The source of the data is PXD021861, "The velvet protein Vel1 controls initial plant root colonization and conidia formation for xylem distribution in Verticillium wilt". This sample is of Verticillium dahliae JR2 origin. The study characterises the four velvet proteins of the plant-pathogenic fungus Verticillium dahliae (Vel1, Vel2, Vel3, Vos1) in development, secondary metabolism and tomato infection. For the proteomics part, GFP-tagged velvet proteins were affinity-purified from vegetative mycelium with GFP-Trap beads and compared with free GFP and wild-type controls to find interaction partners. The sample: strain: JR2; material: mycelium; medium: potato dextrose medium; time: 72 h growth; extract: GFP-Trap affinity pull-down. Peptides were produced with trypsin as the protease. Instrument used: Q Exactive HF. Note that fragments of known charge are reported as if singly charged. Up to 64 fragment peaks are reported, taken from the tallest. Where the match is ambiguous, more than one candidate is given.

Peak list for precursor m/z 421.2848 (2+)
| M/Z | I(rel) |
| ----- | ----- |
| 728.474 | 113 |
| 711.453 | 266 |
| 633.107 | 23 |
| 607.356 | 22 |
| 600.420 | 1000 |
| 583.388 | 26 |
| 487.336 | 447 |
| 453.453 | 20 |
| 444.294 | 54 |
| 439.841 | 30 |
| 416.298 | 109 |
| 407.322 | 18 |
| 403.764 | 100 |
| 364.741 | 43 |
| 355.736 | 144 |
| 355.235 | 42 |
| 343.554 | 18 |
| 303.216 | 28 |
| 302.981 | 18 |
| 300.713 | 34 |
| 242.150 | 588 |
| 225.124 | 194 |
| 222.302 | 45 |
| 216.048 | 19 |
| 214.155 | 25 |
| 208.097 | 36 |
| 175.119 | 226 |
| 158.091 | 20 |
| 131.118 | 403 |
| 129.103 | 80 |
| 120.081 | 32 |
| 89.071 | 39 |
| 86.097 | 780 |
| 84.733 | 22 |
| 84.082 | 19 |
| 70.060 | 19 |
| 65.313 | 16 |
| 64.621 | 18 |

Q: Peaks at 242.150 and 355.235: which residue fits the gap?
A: The step is 113.085; leucine or isoleucine (L/I) has residue mass 113.084 and matches it.

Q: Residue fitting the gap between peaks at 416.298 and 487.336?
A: The residue matching the gap of 71.038 is alanine (A), residue mass 71.037.

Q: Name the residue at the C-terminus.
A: The residue is arginine (R).

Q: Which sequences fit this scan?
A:
1) LQLALKR 0.99

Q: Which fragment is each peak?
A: 175.119 y1 +R; 303.216 y2 +K; 416.298 y3 +L; 487.336 y4 +A; 600.420 y5 +L; 300.713 y5^2; 728.474 y6 +Q; 364.741 y6^2; 242.150 b2 +LQ; 355.235 b3 +L; 158.091 y1-NH3; 583.388 y5-NH3; 711.453 y6-NH3; 225.124 b2-NH3; 214.155 a2; 84.082 imm. K-NH3; 86.097 imm. L/I

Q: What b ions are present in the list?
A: b2 and b3.

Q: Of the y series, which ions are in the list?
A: y1, y2, y3, y4, y5 and y6.

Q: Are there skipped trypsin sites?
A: 1 missed: after K6.